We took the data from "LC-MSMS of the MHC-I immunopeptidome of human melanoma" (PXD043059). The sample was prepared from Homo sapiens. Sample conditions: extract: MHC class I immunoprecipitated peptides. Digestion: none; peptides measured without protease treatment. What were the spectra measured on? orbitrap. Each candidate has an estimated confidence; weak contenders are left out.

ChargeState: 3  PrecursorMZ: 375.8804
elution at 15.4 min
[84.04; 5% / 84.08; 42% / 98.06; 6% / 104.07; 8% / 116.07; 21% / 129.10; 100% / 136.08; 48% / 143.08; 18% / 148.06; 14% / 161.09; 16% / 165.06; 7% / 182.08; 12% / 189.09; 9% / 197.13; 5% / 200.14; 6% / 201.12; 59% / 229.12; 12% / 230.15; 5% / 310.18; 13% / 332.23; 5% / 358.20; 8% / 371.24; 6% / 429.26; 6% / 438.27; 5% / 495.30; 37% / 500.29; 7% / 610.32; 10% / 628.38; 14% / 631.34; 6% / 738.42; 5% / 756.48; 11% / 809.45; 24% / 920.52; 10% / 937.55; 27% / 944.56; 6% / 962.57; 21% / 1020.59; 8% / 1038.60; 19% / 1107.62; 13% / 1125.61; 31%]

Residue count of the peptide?
Residue count: 10.

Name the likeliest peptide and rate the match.
STKAKDGKKY
Conf.: 99%

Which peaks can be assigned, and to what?
Imm-K-NH3 84.08, Imm-Y 136.08, a2 161.09, y1 182.08, b2 189.09, y2 310.18, y3 438.27, y4 495.30, y5 610.32, b6 631.34, y6 738.42, y7 809.45, y8-NH3 920.52, y8 937.55, b9 944.56, y9-H2O 1020.59, y9 1038.60

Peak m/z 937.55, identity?
m/z 937.55 is due to y8, that is, the last 8 residues (KAKDGKKY), charge 1+.